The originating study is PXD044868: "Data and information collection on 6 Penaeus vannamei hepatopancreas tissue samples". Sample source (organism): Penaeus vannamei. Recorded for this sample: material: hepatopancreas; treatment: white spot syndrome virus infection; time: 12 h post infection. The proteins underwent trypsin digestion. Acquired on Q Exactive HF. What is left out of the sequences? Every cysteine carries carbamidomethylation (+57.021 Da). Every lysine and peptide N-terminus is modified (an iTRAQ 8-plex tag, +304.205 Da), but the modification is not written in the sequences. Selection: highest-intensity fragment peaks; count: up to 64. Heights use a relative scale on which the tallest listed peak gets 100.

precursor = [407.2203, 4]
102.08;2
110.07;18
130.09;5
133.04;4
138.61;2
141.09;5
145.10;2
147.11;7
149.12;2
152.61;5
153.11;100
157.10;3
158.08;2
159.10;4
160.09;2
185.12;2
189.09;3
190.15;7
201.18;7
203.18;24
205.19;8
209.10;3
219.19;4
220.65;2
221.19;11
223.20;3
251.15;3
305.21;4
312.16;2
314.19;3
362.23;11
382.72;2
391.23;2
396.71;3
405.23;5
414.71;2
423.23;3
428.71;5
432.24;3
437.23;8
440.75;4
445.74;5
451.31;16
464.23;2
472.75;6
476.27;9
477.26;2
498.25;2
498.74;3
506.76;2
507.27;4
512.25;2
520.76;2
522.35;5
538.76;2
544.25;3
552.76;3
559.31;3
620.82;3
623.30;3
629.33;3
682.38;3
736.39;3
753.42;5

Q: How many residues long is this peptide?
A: Length: 9 residues.

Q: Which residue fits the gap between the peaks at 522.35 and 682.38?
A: The gap is 160.03, which matches cysteine (C) with carbamidomethylation, residue mass 160.03.

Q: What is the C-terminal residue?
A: Lysine, K.

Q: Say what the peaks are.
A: 451.31 y1; 522.35 y2; 682.38 y3; 753.42 y4; 445.74 y5^2+; 362.23 b1; 476.27 b2; 623.30 b3; 736.39 b4; 437.23 b5^2+; 472.75 b6^2+; 552.76 b7^2+; 559.31 b3-CH4SO; 428.71 b5-NH3^2+; 464.23 b6-NH3^2+; 544.25 b7-NH3^2+; 110.07 H immonium; 133.04 C(cam) immonium

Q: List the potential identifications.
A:
#1 GNM[Oxidation]IHACAK [near certain, 99%]

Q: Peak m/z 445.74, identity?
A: Peak at m/z 445.74, assigned y5^2+: the last 5 residues (HACAK), charge 2+.

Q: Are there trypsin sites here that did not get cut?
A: No.

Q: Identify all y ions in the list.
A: y1, y2, y3, y4 and y5.